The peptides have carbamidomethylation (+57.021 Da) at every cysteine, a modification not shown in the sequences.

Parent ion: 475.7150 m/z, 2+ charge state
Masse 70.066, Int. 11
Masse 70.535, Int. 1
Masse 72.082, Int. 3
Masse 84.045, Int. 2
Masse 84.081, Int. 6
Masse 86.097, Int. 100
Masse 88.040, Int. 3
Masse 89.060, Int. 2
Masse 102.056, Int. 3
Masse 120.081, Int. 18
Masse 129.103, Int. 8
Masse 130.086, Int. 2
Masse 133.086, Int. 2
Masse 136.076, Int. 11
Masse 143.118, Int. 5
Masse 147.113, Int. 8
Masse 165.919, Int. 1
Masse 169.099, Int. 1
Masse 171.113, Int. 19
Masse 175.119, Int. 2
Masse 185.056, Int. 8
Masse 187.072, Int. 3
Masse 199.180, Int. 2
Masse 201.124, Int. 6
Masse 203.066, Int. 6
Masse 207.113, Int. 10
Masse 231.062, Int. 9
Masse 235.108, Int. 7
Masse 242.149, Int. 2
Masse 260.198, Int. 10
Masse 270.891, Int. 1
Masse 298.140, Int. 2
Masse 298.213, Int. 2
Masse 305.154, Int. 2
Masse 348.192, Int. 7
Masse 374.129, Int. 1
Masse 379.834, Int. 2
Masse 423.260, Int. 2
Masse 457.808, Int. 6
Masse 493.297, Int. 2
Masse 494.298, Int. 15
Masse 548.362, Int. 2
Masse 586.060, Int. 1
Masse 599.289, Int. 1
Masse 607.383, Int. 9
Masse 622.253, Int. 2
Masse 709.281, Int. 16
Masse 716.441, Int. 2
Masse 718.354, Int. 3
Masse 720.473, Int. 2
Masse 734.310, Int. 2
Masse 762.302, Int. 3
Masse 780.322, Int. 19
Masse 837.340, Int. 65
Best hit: LGASFTFEG with a sodium ion in place of a proton (+21.982 Da); the site is not settled
Conf.: fairly confident, 90%
Competing matches: none close
From protein: Mitochondrial outer membrane protein porin (BJF96_g2586, A0A2J8DCR5) | Position in protein: 275-283 | Taxon: Verticillium dahliae | Measured neutral mass: 949.415 Da
Explained peaks: 86.097 imm L/I; 120.081 imm F; 143.118 a2; 171.113 b2; 207.113 int. SF-28; 235.108 int. SF; 242.149 b3; 374.129 y3; 622.253 y5; 709.281 y6; 762.302 y7-18; 780.322 y7; 837.340 y8

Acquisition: Origin (species): Verticillium dahliae JR2. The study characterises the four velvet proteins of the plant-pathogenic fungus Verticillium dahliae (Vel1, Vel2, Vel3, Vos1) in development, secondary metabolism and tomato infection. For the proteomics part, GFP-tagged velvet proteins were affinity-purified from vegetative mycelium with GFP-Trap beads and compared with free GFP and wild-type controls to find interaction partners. Sample details: strain: JR2; material: mycelium; medium: potato dextrose medium; time: 72 h growth; extract: GFP-Trap affinity pull-down. Enzyme used for proteolysis: trypsin. The measurements were made on Q Exactive HF. Processing: isotope clusters collapsed and converted to charge 1; other peaks left as measured.